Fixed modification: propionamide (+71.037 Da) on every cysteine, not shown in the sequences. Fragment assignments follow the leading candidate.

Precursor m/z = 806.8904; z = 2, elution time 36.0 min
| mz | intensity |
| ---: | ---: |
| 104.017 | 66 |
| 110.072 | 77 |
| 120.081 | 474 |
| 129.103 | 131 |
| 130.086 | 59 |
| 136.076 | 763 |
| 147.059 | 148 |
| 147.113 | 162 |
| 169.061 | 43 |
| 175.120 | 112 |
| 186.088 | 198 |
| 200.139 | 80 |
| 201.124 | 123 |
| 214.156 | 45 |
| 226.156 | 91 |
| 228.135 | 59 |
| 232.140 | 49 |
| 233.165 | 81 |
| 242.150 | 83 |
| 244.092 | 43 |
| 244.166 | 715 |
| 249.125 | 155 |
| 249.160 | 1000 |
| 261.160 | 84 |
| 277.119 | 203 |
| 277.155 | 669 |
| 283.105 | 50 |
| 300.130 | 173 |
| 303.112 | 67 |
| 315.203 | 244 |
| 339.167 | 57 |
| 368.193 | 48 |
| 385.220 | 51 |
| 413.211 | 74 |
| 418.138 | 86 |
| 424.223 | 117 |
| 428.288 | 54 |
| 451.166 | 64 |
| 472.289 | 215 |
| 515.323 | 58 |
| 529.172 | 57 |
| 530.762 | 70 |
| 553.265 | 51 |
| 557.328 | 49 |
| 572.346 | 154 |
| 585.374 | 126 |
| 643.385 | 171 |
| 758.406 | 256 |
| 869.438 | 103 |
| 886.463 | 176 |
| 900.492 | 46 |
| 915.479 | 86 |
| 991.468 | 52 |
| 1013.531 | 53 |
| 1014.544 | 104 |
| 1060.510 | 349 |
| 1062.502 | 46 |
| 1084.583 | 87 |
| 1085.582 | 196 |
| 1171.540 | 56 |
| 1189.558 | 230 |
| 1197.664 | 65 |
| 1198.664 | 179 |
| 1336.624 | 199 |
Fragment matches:
y1 +K	147.113
y2 +P	244.166
y3 +A	315.203
y4 +L	428.288
y5 +S	515.323
y6 +G	572.346
y7 +A	643.385
y8 +D	758.406
y9 +Q	886.463
y10 +C	1060.510
y10++	530.762
y11 +E	1189.558
y12 +F	1336.624
b2 +YL	277.155
b3 +F	424.223
b4 +E	553.265
y1-H2O	129.103
y1-NH3	130.086
y2-H2O	226.156
y9-NH3	869.438
y11-H2O	1171.540
a2	249.160
SL internal	201.124
LF-CO internal	233.165
QD internal	244.092
FE-CO internal	249.125
LF internal	261.160
FE internal	277.119
CQ internal	303.112
CQD internal	418.138
FEC internal	451.166
Imm-F	120.081
Imm-Y	136.076
Peptide matches:
1) YLFECQDAGSLAPK (almost certain, 99%)
Modified residues: only the fixed ones
Mass error: +3.7 ppm
Share of listed intensity explained: 72%
Cleavages seen: 12 of 13
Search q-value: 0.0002
Observed mass: 1611.766 Da
Order not fixed by the main ion series: Y1-L2

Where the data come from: Digestion of the proteins employed trypsin. Instrument for these spectra: Q Exactive.